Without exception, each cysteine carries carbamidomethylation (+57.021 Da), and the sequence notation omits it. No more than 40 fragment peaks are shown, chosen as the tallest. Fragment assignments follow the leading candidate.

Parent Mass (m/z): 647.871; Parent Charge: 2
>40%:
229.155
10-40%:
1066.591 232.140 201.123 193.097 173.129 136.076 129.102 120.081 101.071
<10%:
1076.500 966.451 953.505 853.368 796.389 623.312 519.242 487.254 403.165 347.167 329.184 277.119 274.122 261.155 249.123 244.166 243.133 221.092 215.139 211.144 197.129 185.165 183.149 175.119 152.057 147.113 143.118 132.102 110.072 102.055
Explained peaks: y1 +I 132.102, y2 +P 229.155, b9 953.505, b10 +L 1066.591, y2-18 211.144, imm Q 101.071
Best candidate: TPDKLQQAALPI - 0.65 or another sequence or form - 0.35
Measured neutral mass: 1293.727 Da

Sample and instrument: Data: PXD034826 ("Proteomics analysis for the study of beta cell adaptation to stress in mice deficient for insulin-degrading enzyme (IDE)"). The sample analysed here came from Mus musculus. Conditions of this sample: strain: NOD; material: pancreatic islets. The peptides result from digestion with trypsin. The measurements were made on timsTOF. The software merged each recognised isotope cluster into one peak at charge 1.